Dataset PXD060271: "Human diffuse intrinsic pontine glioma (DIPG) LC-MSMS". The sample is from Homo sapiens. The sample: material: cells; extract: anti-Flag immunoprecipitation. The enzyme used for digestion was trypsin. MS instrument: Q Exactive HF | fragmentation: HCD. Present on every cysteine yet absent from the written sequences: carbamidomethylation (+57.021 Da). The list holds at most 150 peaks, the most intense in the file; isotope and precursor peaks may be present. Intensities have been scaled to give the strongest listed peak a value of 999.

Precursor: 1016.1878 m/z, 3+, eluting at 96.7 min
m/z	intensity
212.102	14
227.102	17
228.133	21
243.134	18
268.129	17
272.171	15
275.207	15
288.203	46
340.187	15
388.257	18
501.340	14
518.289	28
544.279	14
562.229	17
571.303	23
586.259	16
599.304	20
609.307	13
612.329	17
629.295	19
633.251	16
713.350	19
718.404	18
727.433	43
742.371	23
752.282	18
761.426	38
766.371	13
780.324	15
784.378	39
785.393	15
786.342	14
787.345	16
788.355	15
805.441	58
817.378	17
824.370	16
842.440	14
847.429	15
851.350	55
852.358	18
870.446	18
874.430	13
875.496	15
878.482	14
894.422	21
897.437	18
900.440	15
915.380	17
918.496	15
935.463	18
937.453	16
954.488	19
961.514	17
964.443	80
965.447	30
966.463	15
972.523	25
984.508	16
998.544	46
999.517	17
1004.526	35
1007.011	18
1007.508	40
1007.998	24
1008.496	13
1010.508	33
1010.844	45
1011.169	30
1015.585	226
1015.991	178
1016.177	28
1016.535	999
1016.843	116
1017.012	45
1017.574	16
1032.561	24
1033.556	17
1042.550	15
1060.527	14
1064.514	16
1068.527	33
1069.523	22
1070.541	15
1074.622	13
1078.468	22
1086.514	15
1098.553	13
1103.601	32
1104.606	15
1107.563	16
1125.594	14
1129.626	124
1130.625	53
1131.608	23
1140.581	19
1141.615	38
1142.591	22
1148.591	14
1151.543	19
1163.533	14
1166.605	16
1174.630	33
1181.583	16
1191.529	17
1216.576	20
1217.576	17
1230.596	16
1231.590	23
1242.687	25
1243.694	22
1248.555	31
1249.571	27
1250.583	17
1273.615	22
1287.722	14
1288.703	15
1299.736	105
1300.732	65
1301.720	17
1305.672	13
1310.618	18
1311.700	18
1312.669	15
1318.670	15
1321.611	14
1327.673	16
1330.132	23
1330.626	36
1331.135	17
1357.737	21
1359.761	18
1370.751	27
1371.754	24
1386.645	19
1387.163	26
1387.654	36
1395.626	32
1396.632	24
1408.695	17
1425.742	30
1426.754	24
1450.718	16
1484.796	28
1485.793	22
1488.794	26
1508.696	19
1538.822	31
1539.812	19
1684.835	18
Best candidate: GRQEDAEEYLGFILNGLHEEMLNLKK
Confidence in the match: near certain
Precursor mass error: +6.1 ppm; Species: Homo sapiens; Precursor neutral mass: 3045.542 Da; Residues whose order the peaks leave open: G1-D5, A6-E7, Y9-L10, G16-L17, E20-M21, L22-N23
Matched peaks: y2 275.207; y9^2 571.303; b5 586.259; b7 786.342; y7 875.496; b8 915.380; y8 1004.526; precursor-17^3 1010.508; precursor-17^3+i 1010.844; precursor^3 1016.177; b19^2 1086.514; y9 1141.615; a10 1163.533; b10 1191.529; b21^2 1216.576; b11 1248.555; y11 1311.700; b23-17^2 1321.611; b23^2 1330.132; b23^2+i 1330.626; b23^2+2i 1331.135; b24^2 1386.645; b12 1395.626; b12+i 1396.632; y24-17^2 1408.695; y12 1425.742; y12+i 1426.754; b25^2 1450.718; b13 1508.696; y13 1538.822